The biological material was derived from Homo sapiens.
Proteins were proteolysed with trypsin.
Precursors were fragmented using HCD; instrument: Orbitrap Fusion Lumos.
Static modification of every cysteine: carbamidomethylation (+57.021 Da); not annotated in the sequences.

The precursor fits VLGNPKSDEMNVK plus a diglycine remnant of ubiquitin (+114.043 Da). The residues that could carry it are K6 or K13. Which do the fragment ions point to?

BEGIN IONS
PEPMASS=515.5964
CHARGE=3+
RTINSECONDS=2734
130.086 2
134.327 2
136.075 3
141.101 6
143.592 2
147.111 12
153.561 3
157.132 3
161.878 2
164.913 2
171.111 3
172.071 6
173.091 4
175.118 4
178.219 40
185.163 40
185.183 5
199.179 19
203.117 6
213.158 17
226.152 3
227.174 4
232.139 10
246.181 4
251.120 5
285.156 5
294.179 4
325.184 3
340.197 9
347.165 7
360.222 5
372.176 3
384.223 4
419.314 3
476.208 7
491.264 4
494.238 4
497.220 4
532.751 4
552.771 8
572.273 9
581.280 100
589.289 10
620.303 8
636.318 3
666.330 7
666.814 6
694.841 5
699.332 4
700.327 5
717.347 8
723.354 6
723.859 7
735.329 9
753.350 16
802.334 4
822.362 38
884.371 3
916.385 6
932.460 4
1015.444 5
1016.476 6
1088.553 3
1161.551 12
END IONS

The signal assigned to y1 at 147.111, y6 at 735.329 and y7 at 822.362 is compatible with K6 and not with K13. The answer is K6, corresponding to VLGNPK(gg)SDEMNVK.

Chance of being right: 0.99
Peaks accounted for: 581.28 is y9++ | 185.16 is a2 | 822.36 is y7 | 213.16 is b2 | 147.11 is y1 | 1161.55 is y9 | 735.33 is y6 | 572.27 is y9-H2O++ | 340.20 is internal PK(gg) | 620.30 is y5 | 723.86 is y12++ 13C | 172.07 is internal GN | 666.81 is y11++ | 723.35 is y12++ | 360.22 is y3 | 285.16 is internal LGN | 491.26 is y4 | 802.33 is internal PK(gg)SDEM | 384.22 is b4 | 532.75 is y8++ | 246.18 is y2 | 171.11 is internal LG | 130.09 is y1-NH3